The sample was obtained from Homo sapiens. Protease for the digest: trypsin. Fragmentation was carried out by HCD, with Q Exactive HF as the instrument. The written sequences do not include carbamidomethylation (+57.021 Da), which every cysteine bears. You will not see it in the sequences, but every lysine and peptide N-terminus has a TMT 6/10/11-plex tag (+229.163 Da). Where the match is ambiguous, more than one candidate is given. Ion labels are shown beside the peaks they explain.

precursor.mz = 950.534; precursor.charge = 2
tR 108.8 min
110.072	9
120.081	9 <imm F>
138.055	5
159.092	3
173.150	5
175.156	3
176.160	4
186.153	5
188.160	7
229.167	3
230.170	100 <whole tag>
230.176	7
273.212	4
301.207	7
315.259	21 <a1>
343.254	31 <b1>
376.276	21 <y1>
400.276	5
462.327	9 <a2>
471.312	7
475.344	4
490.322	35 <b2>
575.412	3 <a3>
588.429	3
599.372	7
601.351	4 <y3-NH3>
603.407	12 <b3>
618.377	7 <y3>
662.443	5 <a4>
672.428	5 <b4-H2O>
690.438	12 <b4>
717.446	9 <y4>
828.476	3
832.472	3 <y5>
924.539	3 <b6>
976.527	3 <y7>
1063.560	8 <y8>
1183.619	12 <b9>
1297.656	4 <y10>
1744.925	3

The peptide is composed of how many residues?
A total of 13 residues.

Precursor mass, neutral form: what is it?
Using (m/z − 1.00728) × 2, the mass is 1899.053 Da.

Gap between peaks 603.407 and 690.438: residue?
A difference of 87.031 is observed; it matches serine (S), residue mass 87.032.

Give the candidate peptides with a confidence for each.
1. LFLSFSGSDVQNK (99%)
Probably mixed in: AVAQAGTVGTLLIVK, charge 2, m/z 950.11; its peaks: b2 400.276 | b3 471.312 | y2 475.344 | y3 588.429 | b4 599.372 | b7 828.476